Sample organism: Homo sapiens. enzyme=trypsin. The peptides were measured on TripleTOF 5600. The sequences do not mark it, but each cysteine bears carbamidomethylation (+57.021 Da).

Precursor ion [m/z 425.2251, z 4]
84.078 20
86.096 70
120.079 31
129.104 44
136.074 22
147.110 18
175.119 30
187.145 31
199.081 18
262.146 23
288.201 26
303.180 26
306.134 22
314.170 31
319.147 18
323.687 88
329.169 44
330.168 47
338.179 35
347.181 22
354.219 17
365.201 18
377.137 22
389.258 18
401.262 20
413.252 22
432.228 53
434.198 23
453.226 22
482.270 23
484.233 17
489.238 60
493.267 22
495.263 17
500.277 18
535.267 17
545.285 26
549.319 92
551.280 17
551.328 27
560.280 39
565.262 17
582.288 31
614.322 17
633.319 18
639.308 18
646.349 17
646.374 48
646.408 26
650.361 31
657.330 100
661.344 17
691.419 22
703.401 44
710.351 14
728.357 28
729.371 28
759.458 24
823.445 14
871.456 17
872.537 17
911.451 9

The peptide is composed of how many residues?
A total of 16 residues.

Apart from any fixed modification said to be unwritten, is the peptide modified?
No.

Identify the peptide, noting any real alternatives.
SELVANNVTLPAGEQR (confidence 0.99)

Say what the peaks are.
Imm-L/I (86.10), y1 (175.12), y2 (303.18), y6(2+) (329.17), b3 (330.17), y3 (432.23), b5-18 (482.27), y4 (489.24), b5 (500.28), y5 (560.28), b6 (614.32), y6-18 (639.31), y6 (657.33), b7-18 (710.35), b7 (728.36), y8 (871.46), b9-17 (911.45)

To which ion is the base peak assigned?
The m/z 657.330 peak is y6, meaning the last 6 residues (PAGEQR), charge 1+.

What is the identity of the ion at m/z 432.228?
The ion y3 gives the peak at m/z 432.228; it corresponds to the last 3 residues (EQR), charge 1+.

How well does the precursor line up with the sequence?
The mass error is -1.8 ppm, as the calculated m/z is 425.2259.

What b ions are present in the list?
b3, b5, b6 and b7.